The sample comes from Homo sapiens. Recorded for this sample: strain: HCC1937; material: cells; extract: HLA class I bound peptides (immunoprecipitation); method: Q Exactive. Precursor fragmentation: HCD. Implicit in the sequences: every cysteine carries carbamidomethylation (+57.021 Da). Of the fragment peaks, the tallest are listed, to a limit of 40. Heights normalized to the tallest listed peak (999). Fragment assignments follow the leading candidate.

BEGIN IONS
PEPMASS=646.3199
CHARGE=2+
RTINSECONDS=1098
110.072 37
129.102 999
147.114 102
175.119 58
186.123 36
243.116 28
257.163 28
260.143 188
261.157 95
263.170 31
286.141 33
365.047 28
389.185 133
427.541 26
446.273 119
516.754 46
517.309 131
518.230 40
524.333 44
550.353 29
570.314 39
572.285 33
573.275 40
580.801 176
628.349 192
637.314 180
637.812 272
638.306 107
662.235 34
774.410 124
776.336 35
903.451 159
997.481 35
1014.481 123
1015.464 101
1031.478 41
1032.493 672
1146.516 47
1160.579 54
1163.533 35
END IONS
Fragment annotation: 147.114 y1 +K, 261.157 y2 +N, 446.273 y4 +GK, 517.309 y5 +A, 774.410 y7 +EQ, 903.451 y8 +E, 1032.493 y9 +E, 516.754 y9^2, 1160.579 y10 +K, 580.801 y10^2, 260.143 b2 +MK, 389.185 b3 +E, 518.230 b4 +E, 1031.478 b9, 573.275 b10^2 +N, 129.102 y1-18, 628.349 y6-17, 1014.481 y9-18, 1015.464 y9-17, 572.285 y10-17^2, 243.116 b2-17, 637.314 prec-18^2, 637.812 prec-17^2, 186.123 GK internal, 257.163 AGK internal
Rank 1: MKEEEQAGKNK
Confidence: confident, 99%
Mass error: +1.1 ppm
Bond coverage: 8 of 10
Order not shown by the fragments: E5-Q6, G8-K9